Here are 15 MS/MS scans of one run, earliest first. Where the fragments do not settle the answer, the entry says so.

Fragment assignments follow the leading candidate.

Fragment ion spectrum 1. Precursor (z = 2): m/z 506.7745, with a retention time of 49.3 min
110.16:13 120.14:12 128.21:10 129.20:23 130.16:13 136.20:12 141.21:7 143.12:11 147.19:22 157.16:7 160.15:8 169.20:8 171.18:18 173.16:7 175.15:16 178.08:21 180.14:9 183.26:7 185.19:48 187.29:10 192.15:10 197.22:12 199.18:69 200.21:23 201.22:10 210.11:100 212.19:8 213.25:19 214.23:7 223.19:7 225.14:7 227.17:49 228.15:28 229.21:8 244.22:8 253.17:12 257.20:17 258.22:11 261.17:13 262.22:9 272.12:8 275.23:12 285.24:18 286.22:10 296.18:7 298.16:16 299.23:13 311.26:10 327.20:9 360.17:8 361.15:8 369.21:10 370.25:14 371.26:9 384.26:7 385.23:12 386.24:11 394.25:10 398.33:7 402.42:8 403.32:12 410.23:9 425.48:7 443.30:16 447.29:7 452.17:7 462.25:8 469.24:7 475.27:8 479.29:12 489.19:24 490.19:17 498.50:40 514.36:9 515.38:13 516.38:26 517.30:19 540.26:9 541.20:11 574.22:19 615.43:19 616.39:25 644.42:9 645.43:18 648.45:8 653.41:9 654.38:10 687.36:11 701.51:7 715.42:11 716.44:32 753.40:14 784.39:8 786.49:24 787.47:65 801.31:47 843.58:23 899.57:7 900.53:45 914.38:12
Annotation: y1-H2O = 157.16, y1 = 175.15, a2 = 199.18, b2 = 227.17, b3 = 298.16, b4 = 369.21, y3-H2O = 384.26, y3 = 402.42, y4 = 515.38, y5 = 644.42, y6 = 715.42, y7 = 786.49
Top hit: [+26.0157]-AEAAEINLR, 35%
Neutral mass: 1011.534 Da

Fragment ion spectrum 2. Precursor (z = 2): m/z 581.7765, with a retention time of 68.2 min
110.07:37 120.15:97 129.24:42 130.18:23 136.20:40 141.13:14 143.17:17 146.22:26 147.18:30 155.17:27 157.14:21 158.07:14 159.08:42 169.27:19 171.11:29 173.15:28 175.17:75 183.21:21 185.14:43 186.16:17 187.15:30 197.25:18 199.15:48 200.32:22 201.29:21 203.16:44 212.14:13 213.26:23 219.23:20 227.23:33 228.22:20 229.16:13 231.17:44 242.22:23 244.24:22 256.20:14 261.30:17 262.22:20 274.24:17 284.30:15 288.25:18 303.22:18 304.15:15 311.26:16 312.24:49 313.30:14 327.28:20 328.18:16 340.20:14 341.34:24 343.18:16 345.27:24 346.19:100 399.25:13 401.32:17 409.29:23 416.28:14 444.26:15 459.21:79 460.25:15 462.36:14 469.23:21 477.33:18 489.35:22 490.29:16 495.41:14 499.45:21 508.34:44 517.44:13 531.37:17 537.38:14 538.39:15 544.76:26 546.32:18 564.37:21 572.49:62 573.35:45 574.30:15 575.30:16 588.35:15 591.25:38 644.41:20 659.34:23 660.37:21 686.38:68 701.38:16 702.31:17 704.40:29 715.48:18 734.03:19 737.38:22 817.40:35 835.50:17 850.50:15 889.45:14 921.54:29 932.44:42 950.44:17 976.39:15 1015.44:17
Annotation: Imm-H = 110.07, Imm-F = 120.15, a1 = 146.22, y1-H2O = 157.14, y1 = 175.17, a2 = 203.16, b2 = 231.17, y2 = 312.24, b3 = 346.19, y6++ = 409.29, y3 = 459.21, y3 isotope = 460.25, y4 = 572.49, b5 = 591.25, y5 = 686.38, b6 = 704.40, y6 = 817.40, y7 = 932.44
Top hit: [+26.0157]-FGDMNIFHR, 30%
Neutral mass: 1161.538 Da

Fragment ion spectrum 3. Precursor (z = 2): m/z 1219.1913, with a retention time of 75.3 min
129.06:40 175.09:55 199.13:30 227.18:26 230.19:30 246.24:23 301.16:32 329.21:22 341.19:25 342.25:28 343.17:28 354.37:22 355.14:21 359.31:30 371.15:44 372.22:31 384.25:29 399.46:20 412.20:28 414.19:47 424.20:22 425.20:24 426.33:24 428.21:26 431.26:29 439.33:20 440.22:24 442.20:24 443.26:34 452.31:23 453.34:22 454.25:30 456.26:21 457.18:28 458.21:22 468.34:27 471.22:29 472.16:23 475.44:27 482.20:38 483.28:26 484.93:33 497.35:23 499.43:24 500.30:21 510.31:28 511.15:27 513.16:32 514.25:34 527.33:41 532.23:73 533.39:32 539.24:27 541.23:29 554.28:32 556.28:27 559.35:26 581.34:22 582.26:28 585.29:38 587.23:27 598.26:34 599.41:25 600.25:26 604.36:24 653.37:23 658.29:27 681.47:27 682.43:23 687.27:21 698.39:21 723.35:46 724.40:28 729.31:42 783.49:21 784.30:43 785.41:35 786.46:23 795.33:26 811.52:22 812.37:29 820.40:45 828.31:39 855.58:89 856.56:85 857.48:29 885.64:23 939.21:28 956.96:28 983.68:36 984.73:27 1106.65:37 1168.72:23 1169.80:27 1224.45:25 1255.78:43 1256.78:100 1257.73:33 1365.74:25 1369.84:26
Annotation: y1 = 175.09, a2 = 199.13, b2 = 227.18, y2 = 246.24, b3 = 342.25, a4 = 428.21, y3 = 431.26, b4 = 456.26, b5-NH3 = 510.31, b5 = 527.33, y4 = 532.23, y4 isotope = 533.39, b6-NH3 = 581.34, b6 = 598.26, b8 = 784.30, y7 = 855.58, y8 = 983.68, y8 isotope = 984.73, y10 = 1168.72, y11 = 1255.78
Top hit: LLDNAAADLTAISGQKPLITK[+57.0215]AR, 90%
Molecular formula: C106H185N31O34
Neutral mass: 2436.368 Da

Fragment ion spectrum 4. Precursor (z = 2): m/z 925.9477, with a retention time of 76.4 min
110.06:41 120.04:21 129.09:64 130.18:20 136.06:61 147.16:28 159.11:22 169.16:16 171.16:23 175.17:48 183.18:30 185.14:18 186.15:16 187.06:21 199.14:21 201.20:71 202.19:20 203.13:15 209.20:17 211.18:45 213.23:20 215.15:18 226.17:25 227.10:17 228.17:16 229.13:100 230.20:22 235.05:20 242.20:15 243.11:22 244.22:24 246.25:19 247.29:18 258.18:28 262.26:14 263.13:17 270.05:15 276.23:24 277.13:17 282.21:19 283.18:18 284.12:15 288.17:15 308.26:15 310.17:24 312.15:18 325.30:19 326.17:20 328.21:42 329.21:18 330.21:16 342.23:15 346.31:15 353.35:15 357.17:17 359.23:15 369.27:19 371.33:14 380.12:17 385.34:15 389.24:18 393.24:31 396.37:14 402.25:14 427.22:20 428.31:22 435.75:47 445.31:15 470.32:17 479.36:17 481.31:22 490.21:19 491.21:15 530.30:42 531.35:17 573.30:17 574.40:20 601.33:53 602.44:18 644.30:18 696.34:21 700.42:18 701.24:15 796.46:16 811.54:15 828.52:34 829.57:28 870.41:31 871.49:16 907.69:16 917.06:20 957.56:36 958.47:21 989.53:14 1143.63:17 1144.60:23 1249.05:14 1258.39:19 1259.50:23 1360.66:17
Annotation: Imm-H = 110.06, Imm-F = 120.04, Imm-Y = 136.06, Imm-W = 159.11, y1 = 175.17, a2 = 201.20, b2-H2O = 211.18, b2 = 229.13, y2 = 246.25, b3-H2O = 310.17, b3 = 328.21, y3 = 393.24, y8++ = 479.36, y4 = 530.30, y4 isotope = 531.35, b5-H2O = 574.40, y5 = 601.33, y5 isotope = 602.44, y6 = 700.42, y7 = 828.52, y8 = 957.56, y8 isotope = 958.47, y9 = 1143.63
Top hit: EVVYTDWEQVAHFAR via the M+1 peak, 99%
Molecular formula: C85H120N22O25
Neutral mass: 1849.881 Da (M+1 peak)

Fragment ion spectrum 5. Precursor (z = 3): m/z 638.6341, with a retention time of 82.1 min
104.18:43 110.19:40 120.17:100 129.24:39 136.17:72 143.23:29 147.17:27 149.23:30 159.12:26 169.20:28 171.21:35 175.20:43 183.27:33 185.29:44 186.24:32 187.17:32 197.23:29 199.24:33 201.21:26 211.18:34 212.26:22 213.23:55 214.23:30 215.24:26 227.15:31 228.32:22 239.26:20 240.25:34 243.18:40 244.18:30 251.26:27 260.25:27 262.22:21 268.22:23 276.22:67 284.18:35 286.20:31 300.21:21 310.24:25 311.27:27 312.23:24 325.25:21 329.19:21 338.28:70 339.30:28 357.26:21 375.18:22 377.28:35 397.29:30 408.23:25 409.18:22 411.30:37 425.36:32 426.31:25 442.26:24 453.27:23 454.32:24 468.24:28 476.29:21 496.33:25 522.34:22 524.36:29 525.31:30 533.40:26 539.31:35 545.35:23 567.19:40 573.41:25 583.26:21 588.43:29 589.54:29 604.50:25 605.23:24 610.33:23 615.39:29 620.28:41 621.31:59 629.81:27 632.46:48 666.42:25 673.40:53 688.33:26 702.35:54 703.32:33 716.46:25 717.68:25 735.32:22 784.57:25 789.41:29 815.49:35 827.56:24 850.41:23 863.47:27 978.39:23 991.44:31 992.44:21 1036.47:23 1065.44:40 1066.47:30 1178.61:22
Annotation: Imm-M = 104.18, Imm-H = 110.19, Imm-F = 120.17, Imm-Y = 136.17, y1 = 175.20, b2 = 260.25, y2 = 276.22, b3 = 375.18, y7++ = 408.23, b8++ = 468.24, b4 = 522.34, y9++ = 533.40, y5 = 615.39, p-H2O+++ = 632.46, y6 = 702.35, b6 = 735.32, y7 = 815.49, y14++ = 827.56, y9 = 1065.44, y9 isotope = 1066.47, y10 = 1178.61
Top hit: MQDFNVLSYLSSHDTR via the M+1 peak, 99%
Molecular formula: C82H125N23O28S
Neutral mass: 1912.880 Da (M+1 peak)

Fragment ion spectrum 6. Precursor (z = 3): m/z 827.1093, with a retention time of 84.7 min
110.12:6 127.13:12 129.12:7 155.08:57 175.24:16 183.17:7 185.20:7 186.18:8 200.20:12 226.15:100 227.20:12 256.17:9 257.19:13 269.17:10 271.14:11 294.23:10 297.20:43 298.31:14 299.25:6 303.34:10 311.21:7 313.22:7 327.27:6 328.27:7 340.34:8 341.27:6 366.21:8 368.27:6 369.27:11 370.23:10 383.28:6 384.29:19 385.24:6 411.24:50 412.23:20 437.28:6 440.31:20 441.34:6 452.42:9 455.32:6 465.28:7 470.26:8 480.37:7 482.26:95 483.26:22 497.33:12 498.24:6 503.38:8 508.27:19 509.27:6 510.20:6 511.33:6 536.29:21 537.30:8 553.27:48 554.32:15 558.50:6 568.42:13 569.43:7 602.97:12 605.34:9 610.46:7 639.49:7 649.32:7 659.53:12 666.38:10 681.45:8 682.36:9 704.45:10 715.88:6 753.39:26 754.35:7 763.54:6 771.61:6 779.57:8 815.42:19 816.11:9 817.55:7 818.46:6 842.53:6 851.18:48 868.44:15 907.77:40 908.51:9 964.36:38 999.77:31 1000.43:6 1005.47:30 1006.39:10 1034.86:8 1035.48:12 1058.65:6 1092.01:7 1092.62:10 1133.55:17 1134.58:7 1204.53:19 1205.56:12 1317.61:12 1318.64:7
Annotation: Imm-H = 110.12, a2 = 127.13, b2 = 155.08, y1 = 175.24, b3 = 226.15, a4 = 269.17, b4 = 297.20, b5 = 411.24, y3 = 440.31, y3 isotope = 441.34, b6-NH3 = 465.28, b6 = 482.26, b6 isotope = 483.26, y8++ = 503.38, b7-NH3 or y4-NH3 = 536.29, b7 or y4 = 553.27, y10++ = 602.97, b8-NH3 = 649.32, y11++ = 659.53, b8 = 666.38, y5 = 682.36, y12++ = 715.88, y6 = 753.39, y6 isotope = 754.35, b9 = 779.57, y14++ = 815.42, y15++ = 851.18, y7 = 868.44, y16++ = 907.77, y17++ or b20++ = 964.36, y18++ = 999.77, y8 = 1005.47, y8 isotope = 1006.39, y19++ = 1035.48, y20++ = 1092.01, y9 = 1133.55, y9 isotope = 1134.58, y10 = 1204.53, y10 isotope = 1205.56, y11 = 1317.61, y11 isotope = 1318.64
Top hit: [+26.0157]-AGAANAALLAAQILAQHDAELHQR, 90%
Neutral mass: 2478.306 Da

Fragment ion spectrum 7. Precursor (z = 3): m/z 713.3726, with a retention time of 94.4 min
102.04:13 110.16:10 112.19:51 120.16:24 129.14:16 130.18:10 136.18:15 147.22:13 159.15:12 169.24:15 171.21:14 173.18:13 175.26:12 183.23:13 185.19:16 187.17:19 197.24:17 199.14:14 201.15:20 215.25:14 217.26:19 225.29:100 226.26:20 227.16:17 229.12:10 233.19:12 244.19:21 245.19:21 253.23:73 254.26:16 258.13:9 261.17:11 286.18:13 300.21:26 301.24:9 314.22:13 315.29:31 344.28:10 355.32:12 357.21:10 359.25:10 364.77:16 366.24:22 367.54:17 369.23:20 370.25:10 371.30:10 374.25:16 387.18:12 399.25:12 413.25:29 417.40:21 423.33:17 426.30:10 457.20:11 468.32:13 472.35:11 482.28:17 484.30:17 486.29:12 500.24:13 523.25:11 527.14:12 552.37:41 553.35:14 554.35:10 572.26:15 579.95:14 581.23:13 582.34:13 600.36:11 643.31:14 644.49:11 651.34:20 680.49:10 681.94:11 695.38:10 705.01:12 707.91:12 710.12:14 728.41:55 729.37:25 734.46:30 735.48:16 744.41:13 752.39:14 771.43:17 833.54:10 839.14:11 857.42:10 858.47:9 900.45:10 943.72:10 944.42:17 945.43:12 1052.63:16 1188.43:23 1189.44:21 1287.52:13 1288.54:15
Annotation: Imm-H = 110.16, a1 = 112.19, Imm-F = 120.16, y1-H2O = 129.14, y1 = 147.22, a2 = 225.29, b2 = 253.23, y2-H2O = 258.13, b3 = 366.24, y3 = 413.25, b4 = 423.33, y4 = 484.30, b5 = 552.37, b5 isotope = 553.35, b6 = 651.34, y6 = 728.41, y6 isotope = 729.37, b7-H2O = 734.46, b7-H2O isotope = 735.48, y13++ = 744.41, b7 = 752.39, b8-H2O = 833.54, y7 = 857.42, y17++ = 943.72, y8 = 944.42, y8 isotope = 945.43, y11 = 1287.52
Top hit: [+26.0157]-ILIGEVTVVDESEPFAHEK, 90%
Neutral mass: 2137.096 Da

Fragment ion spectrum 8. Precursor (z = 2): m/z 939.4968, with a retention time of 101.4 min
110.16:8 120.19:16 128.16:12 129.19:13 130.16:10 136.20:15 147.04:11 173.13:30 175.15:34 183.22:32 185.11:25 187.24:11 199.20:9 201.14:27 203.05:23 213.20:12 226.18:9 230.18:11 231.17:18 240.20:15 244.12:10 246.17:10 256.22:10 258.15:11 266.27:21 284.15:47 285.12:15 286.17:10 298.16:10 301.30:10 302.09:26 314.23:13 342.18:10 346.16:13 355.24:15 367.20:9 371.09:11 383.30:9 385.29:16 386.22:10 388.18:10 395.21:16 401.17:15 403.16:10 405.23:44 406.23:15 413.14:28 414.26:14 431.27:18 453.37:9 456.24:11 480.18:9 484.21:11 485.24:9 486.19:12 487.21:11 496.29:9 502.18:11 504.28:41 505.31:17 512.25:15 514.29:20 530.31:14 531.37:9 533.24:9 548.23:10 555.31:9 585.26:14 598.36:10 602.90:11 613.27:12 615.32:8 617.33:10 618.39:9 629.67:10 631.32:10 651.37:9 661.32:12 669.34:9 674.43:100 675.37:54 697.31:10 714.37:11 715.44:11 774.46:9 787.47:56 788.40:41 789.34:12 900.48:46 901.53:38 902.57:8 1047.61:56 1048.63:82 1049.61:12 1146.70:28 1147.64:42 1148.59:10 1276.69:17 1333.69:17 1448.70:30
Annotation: Imm-F = 120.19, a2 = 173.13, y1 = 175.15, b2-H2O = 183.22, b2 = 201.14, b3-H2O = 284.15, b3 = 302.09, y3-NH3 = 388.18, a4 = 403.16, y3 = 405.23, y3 isotope = 406.23, b4-H2O = 413.14, b4 = 431.27, y4 = 504.28, y4 isotope = 505.31, b6-H2O = 585.26, y5 = 617.33, y6 = 674.43, y6 isotope = 675.37, b7-H2O = 714.37, y7 = 787.47, y8 = 900.48, y9 = 1047.61, y10 = 1146.70
Top hit: VTTEN[+0.9840]GEVFLLGLVTER, 85%
Molecular formula: C83H136N20O29
Neutral mass: 1876.979 Da

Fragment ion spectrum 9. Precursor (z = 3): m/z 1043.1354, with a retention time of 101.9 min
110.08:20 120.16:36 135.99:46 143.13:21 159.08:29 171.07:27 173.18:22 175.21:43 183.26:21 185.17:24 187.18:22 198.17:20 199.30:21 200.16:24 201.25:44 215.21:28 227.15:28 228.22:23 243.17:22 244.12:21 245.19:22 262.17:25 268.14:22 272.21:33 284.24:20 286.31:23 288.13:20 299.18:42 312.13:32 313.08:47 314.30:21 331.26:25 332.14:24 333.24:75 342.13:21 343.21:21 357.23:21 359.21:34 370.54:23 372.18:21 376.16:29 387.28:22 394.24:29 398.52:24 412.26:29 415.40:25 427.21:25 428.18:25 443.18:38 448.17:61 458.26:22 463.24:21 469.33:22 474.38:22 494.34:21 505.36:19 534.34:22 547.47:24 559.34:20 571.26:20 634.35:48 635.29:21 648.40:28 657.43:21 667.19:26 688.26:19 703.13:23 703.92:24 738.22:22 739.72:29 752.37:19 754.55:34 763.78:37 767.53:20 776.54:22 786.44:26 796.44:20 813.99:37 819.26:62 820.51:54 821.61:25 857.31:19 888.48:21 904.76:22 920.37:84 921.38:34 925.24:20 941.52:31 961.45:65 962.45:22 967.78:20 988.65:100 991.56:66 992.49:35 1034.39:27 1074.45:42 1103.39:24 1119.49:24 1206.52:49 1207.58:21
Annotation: Imm-F = 120.16, Imm-Y = 135.99, y1 = 175.21, b3++ = 201.25, y2 = 262.17, b2-H2O = 268.14, b2 = 286.31, y3 = 333.24, y4 = 448.17, y6 = 634.35, y6 isotope = 635.29, y8 = 819.26, y9 = 920.37, y9 isotope = 921.38, b7 = 961.45, b7 isotope = 962.45, y10 = 991.56, y10 isotope = 992.49, b8 = 1074.45, y11 = 1119.49, y12 = 1206.52, y12 isotope = 1207.58
Top hit: ERDSYYFISDEMAEALSQATGQSVDASR via the M+1 peak, 99%
Molecular formula: C131H200N36O51S
Neutral mass: 3126.384 Da (M+1 peak)

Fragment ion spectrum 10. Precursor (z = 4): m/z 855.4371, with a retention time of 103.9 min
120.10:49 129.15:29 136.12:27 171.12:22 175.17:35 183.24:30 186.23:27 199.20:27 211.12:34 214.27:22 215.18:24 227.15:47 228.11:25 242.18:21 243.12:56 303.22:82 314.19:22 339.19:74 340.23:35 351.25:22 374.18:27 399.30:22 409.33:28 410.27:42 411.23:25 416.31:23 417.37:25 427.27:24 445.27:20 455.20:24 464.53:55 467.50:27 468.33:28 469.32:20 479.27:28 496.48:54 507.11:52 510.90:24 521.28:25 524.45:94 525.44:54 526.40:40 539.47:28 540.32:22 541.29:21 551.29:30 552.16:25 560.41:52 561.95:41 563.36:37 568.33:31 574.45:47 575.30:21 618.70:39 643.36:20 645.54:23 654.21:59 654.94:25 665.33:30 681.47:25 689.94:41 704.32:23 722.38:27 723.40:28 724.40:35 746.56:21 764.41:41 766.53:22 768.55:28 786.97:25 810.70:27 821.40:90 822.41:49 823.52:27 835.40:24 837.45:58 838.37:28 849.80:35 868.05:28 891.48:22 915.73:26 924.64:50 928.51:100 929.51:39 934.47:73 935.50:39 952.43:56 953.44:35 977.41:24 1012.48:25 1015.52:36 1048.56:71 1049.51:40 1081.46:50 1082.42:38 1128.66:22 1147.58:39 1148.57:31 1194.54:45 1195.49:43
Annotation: Imm-F = 120.10, y1 = 175.17, y3 = 303.22, b3 = 351.25, y4 = 416.31, b11++ = 496.48, b5 = 551.29, y5 = 563.36, b13++ = 574.45, b7 = 665.33, y6 = 723.40, b8 = 764.41, b9 = 821.40, b9 isotope = 822.41, y7 = 837.45, y7 isotope = 838.37, b10 = 934.47, b10 isotope = 935.50, y8 = 952.43, y8 isotope = 953.44, y18++ = 1015.52, b12 = 1048.56, b12 isotope = 1049.51, y9 = 1081.46, y9 isotope = 1082.42, b13 = 1147.58, b13 isotope = 1148.57, y10 = 1194.54
Top hit: NVHLSGGVGIGGVLEPLQAN[+0.9840]PTIIEDNC[+57.0215]FIGAR, 55%; or NVHLSGGVGIGGVLEPLQ[+0.9840]ANPTIIEDNC[+57.0215]FIGAR, 20%; or NVHLSGGVGIGGVLEPLQANPTIIEDN[+0.9840]C[+57.0215]FIGAR, 15%
Neutral mass: 3417.719 Da

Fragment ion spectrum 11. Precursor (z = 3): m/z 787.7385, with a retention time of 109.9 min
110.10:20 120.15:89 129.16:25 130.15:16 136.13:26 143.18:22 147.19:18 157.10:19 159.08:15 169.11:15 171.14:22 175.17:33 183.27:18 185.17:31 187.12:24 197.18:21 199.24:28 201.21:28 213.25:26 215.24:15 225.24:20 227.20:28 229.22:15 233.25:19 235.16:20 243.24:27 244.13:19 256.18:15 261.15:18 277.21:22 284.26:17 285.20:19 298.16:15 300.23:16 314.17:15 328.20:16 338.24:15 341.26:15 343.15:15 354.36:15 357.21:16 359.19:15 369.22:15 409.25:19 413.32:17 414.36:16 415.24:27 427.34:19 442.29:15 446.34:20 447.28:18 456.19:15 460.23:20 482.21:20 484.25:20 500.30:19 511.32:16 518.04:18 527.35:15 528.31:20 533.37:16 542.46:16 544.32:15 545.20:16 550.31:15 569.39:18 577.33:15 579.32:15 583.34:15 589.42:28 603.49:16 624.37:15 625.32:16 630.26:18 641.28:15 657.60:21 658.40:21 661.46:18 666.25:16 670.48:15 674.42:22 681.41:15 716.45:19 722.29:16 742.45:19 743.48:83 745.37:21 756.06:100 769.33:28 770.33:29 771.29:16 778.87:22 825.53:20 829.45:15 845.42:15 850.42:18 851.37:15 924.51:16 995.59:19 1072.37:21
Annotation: Imm-H = 110.10, Imm-F = 120.15, Imm-Y = 136.13, b2++ = 143.18, y1 = 147.19, b2 = 285.20, b4 = 511.32, y5 = 533.37, y6 = 670.48, b5 = 674.42, b6 = 745.37
Top hit: HM[+15.9949]ILYAFAAELTEAIHDSALK via the M+1 peak, 60%
Neutral mass: 2360.194 Da (M+1 peak)

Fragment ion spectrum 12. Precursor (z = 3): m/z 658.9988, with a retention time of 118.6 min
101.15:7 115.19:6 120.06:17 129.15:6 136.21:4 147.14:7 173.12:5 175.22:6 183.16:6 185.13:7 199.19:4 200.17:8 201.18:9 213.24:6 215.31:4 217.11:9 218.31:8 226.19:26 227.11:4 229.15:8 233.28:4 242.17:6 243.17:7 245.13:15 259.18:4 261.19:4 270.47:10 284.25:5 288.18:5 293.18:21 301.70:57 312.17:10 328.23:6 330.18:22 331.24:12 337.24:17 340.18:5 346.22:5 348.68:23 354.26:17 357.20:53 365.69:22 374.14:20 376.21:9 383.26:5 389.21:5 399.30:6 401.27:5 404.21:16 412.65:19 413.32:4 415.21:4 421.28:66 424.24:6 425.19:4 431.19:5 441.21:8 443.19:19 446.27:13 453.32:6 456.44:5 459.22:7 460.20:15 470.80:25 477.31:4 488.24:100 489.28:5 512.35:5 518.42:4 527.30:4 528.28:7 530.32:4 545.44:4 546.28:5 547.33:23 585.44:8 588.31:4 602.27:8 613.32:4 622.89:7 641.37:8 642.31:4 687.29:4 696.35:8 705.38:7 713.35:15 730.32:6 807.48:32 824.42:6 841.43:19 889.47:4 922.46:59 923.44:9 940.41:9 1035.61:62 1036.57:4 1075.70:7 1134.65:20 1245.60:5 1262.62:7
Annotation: Imm-F = 120.06, y1-H2O = 129.15, y1 = 147.14, y2-H2O = 200.17, y2-NH3 = 201.18, a2 = 217.11, b2 = 245.13, b5++ = 293.18, y3 = 331.24, a3 = 346.22, b6++ = 357.20, b3 = 374.14, y7++ = 404.21, b7++ = 421.28, y4 = 446.27, a4 = 460.20, b8++ = 470.80, b4 = 488.24, b4 isotope = 489.28, b9++ = 527.30, y5-NH3 = 530.32, y5 = 547.33, b6-NH3 or y12++ = 696.35, b6 = 713.35, y7 = 807.48, b7 = 841.43, y8 = 922.46, y8 isotope = 923.44, b8 = 940.41, y9 = 1035.61, y9 isotope = 1036.57, y10 = 1134.65, y11 = 1262.62
Top hit: [+26.0157]-M[+15.9949]AENPQQVLDFLTDLAK, 75%
Neutral mass: 1973.975 Da

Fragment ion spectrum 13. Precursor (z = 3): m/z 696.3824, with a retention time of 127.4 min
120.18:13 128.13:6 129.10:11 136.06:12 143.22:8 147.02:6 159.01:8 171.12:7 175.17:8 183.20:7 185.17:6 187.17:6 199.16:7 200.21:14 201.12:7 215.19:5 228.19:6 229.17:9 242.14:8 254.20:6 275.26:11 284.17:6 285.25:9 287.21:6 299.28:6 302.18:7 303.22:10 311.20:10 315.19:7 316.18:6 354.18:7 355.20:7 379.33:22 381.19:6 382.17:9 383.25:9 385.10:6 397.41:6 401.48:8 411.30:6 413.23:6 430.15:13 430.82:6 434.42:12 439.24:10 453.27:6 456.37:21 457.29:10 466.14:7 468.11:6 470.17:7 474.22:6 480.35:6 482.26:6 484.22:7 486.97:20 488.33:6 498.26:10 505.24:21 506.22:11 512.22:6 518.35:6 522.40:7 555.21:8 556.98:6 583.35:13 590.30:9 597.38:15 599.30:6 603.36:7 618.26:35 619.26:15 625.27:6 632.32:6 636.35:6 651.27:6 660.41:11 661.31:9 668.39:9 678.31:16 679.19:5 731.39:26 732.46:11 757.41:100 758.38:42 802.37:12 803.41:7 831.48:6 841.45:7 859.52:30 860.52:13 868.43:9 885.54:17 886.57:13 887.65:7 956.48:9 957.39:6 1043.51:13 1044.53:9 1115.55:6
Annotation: Imm-F = 120.18, a1 = 129.10, y1 = 175.17, y2-H2O = 228.19, y5++ = 302.18, y7++ = 379.33, y4 = 456.37, b4-H2O = 488.33, y10++ = 522.40, y5 = 603.36, y6 = 660.41, y14++ = 678.31, y7 = 757.41, y7 isotope = 758.38, y8 = 885.54, y9 = 956.48, y9 isotope = 957.39, y10 = 1043.51
Top hit: [+43.0058]-IFSDLLAGLASAQPGFPLAR, 80%
Neutral mass: 2086.125 Da

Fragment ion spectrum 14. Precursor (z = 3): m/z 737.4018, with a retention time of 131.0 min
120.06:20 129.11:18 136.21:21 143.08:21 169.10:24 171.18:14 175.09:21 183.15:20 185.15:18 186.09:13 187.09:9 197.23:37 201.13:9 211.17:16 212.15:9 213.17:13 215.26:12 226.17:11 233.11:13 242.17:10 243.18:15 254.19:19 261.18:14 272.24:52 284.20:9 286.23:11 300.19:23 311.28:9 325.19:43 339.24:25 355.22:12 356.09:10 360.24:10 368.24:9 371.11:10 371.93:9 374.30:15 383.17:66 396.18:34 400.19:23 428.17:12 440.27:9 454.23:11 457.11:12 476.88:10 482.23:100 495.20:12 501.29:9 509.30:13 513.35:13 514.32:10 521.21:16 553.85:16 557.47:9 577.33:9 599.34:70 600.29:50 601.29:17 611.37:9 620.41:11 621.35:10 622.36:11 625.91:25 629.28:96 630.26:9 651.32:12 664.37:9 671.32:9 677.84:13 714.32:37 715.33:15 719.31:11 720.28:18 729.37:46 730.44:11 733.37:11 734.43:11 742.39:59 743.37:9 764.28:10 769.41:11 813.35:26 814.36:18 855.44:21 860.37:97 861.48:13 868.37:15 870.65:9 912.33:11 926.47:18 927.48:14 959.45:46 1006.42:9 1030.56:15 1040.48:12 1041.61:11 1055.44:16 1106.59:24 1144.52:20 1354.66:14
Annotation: -
Top hit: unidentified
Neutral mass: 2209.184 Da

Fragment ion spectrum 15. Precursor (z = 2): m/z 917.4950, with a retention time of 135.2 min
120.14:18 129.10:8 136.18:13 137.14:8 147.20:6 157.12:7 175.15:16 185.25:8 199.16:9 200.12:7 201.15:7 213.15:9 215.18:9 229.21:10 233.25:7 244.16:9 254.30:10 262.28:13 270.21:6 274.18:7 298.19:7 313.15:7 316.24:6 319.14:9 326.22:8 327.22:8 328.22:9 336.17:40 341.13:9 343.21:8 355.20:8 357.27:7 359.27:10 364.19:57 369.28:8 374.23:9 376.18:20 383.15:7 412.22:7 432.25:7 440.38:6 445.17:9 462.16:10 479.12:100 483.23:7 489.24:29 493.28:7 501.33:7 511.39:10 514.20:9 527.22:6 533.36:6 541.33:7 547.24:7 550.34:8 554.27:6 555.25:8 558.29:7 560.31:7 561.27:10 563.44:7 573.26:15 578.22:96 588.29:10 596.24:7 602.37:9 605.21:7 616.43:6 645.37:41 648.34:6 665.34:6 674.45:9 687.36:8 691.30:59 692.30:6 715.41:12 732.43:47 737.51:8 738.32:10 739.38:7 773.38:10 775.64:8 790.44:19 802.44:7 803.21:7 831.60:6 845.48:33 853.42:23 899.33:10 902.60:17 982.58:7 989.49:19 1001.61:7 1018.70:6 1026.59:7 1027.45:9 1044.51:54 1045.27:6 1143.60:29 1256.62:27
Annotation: y1-H2O = 157.12, y1 = 175.15, b3 = 229.21, y2-H2O = 244.16, y2 = 262.28, y3 = 376.18, b5-NH3 = 462.16, b5 = 479.12, y4 = 489.24, a6 = 550.34, b6-H2O = 560.31, b6-NH3 = 561.27, b6 = 578.22, y5 = 588.29, y6 = 645.37, b7 = 691.30, b7 isotope = 692.30, y7-NH3 = 715.41, y7 = 732.43, b8-NH3 = 773.38, b8 = 790.44, y8 = 845.48, b10 = 989.49, y10-H2O = 1026.59, y10 = 1044.51, y11 = 1143.60, y12 = 1256.62
Top hit: GGNIDVLVQALSGVLNSR, carrying a sodium ion in place of a proton (+21.982 Da) at an undetermined site, 90%
Neutral mass: 1832.975 Da

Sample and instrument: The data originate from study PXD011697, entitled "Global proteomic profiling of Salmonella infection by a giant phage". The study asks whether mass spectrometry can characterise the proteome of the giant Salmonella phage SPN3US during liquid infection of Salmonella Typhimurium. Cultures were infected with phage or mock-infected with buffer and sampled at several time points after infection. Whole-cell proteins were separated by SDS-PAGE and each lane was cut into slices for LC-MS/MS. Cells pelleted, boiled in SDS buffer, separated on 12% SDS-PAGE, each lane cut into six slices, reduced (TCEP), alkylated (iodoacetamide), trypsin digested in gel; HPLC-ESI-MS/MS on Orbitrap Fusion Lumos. Sample details: organism: Salmonella enterica serovar Typhimurium; material: cells; medium: M9CA medium with glucose. Digestion: trypsin. Instrument for these spectra: Orbitrap Fusion Lumos. Fragment m/z values are accurate only to about 0.5.